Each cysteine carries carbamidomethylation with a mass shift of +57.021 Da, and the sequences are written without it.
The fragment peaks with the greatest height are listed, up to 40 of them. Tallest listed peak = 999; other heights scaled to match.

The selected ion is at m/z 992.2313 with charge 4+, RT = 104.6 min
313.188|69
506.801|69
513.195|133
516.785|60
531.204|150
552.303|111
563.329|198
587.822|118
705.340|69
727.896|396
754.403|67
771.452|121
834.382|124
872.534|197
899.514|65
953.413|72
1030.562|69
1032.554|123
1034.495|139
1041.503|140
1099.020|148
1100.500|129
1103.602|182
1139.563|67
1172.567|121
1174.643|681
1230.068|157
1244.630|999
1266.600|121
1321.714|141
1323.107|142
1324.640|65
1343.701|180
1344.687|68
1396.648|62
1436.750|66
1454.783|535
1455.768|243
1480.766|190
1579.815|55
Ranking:
1) AIQLHPLVCAAFN[+0.9840]ADFDGDQMAVHVPLSIEAQMEAR (0.95)
Modifications: deamidation on N13 | Intensity explained: 66% | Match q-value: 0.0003 | Organism: Myxococcus xanthus | Measured neutral mass: 3964.896 Da | Stretches of unproven order: A1-Q3, L4-H5, P6-V8, G18-A22, P26-L27, S28-I29, A31-R36
Matched peaks:
  1244.630 y11
  1174.643 b11
  563.329 b5
  872.534 b8
  1480.766 y13
  1103.602 b10
  1343.701 y12
  1230.068 y22 2+
  1099.020 y20 2+
  1323.107 y24 2+
  1321.714 b12
  1041.503 y19 2+
  1034.495 y9
  834.382 y7
  1032.554 b9
  1172.567 y21 2+
  587.822 b11 2+
  552.303 b10 2+
  705.340 y6
  313.188 b3
  754.403 b14 2+
  1436.750 b13
  1396.648 y25 2+
  516.785 b9 2+
  1579.815 y14

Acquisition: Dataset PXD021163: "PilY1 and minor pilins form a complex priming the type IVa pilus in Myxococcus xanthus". The sample was obtained from Myxococcus xanthus DK 1622. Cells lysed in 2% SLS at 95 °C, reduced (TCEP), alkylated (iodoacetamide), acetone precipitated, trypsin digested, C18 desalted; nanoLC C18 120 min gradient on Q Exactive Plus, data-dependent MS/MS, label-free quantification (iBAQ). Recorded for this sample: strain: DK1622 derivative. Digest: trypsin.